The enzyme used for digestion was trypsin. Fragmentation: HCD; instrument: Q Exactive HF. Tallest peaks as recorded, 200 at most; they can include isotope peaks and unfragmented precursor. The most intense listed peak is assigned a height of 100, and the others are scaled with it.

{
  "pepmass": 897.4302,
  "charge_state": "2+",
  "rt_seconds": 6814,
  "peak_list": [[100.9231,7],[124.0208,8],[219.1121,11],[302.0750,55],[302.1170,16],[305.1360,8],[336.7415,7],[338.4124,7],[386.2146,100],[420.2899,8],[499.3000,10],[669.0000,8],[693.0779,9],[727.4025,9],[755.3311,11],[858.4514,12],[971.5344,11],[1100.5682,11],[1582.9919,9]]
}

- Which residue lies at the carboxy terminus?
  Residue: arginine (R).

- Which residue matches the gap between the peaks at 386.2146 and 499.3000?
  Difference 113.0854, in line with leucine or isoleucine (L/I) (residue mass 113.0841).

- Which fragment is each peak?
  219.11  b2+
386.21  y3+
499.30  y4+
727.40  y6+
858.45  y7+
971.53  y8+
1100.57  y9+

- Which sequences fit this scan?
  1. AFMDTQEIMDLIPNR - 99%

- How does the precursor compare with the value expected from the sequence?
  The calculated m/z comes out at 897.4317, for an error of -1.6 ppm.

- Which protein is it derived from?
  3-hydroxyacyl-[acyl-carrier-protein] dehydratase FabZ (fabZ, A0A3S6QN14, Liquorilactobacillus hordei), residues 2 to 16.

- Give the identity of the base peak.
  Assignment for m/z 386.2146: y3+, i.e. the last 3 residues (PNR), charge 1+.